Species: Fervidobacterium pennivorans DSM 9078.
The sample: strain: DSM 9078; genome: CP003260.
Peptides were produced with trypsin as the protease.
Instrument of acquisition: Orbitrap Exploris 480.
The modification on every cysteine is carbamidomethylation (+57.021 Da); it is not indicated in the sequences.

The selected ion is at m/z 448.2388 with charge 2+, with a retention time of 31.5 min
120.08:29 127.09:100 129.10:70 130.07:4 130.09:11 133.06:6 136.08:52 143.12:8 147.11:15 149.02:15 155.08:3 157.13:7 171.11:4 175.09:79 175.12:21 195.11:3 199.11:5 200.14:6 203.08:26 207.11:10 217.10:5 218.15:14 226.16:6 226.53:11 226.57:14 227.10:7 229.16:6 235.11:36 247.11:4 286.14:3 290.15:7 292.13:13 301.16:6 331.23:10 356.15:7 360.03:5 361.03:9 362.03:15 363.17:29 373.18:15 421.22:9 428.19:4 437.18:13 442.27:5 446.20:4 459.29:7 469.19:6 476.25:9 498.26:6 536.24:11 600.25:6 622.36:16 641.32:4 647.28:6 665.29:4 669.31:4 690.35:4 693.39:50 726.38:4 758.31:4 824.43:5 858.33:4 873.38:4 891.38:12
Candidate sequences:
* AMAYQIAK - 99%
Mods: none | Precursor error: -0.3 ppm | Share of listed intensity explained: 47% | Bond coverage: 7 of 7 | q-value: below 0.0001 | Source protein: Probable butyrate kinase (buk, H9UAE4) | Residues: 275-282 | Protein's organism: Fervidobacterium pennivorans | Observed mass: 894.463 Da | Residues whose order the peaks leave open: none
Marked peaks:
120.08 29 ?
127.09 100 ?
129.10 70 y1-H2O+
130.07 4 ?
130.09 11 y1-NH3+
133.06 6 ?
136.08 52 Y immonium
143.12 8 ?
147.11 15 y1+
149.02 15 ?
155.08 3 ?
157.13 7 ?
171.11 4 ?
175.09 79 a2+
175.12 21 ?
195.11 3 ?
199.11 5 ?
200.14 6 y2-H2O+
203.08 26 b2+
207.11 10 ?
217.10 5 ?
218.15 14 y2+
226.16 6 ?
226.53 11 ?
226.57 14 ?
227.10 7 ?
229.16 6 ?
235.11 36 ?
247.11 4 ?
286.14 3 ?
290.15 7 ?
292.13 13 ?
301.16 6 ?
331.23 10 y3+
356.15 7 ?
360.03 5 ?
361.03 9 ?
362.03 15 ?
363.17 29 internal-AYQ
373.18 15 ?
421.22 9 ?
428.19 4 ?
437.18 13 b4+
442.27 5 y4-NH3+
446.20 4 ?
459.29 7 y4+
469.19 6 ?
476.25 9 internal-AYQI
498.26 6 ?
536.24 11 ?
600.25 6 ?
622.36 16 y5+
641.32 4 ?
647.28 6 ?
665.29 4 ?
669.31 4 ?
690.35 4 ?
693.39 50 y6+
726.38 4 ?
758.31 4 ?
824.43 5 y7+
858.33 4 ?
873.38 4 ?
891.38 12 ?